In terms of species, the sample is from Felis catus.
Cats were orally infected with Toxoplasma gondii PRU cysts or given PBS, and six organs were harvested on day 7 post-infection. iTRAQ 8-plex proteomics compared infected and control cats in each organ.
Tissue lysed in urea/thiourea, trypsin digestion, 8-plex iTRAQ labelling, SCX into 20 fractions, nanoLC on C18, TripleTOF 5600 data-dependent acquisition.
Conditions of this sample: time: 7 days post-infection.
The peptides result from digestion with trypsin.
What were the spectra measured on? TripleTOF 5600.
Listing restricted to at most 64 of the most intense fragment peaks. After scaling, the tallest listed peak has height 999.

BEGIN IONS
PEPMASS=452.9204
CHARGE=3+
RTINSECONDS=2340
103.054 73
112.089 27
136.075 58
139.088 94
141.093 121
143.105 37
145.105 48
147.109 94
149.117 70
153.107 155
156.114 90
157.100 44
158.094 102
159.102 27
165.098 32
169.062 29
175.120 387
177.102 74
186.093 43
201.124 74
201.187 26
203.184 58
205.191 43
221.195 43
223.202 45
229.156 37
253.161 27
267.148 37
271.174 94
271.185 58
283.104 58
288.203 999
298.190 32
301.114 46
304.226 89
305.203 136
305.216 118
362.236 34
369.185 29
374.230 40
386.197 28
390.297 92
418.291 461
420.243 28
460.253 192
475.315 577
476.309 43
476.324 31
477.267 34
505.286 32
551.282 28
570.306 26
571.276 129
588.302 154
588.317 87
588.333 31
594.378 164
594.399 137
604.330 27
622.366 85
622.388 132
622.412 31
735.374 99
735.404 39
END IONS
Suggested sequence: (itraq8)-IGFFQGDIR (firm)
Modifications: an iTRAQ 8-plex tag on the N-terminus | Formula: C56[13C]7H97N16[15N]O16 | Theoretical neutral mass: 1355.7504 Da | Error: -8.1 ppm | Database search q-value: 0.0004 | Source protein: Long-chain-fatty-acid--CoA ligase (ACSL1, A0ABI7X0R7) | Protein positions: 367-375 | Measured neutral mass: 1355.739 Da
Annotated peaks:
112.089 → immonium R-NH3
158.094 → y1-NH3
175.120 → y1
271.174 → y2-NH3
288.203 → y2
301.114 → int. QGD
305.216 → tag ion
386.197 → y3-NH3
390.297 → a1
418.291 → b1
460.253 → y4
475.315 → b2
570.306 → y5-H2O
571.276 → y5-NH3
588.317 → y5
594.399 → a3
622.388 → b3
735.374 → y6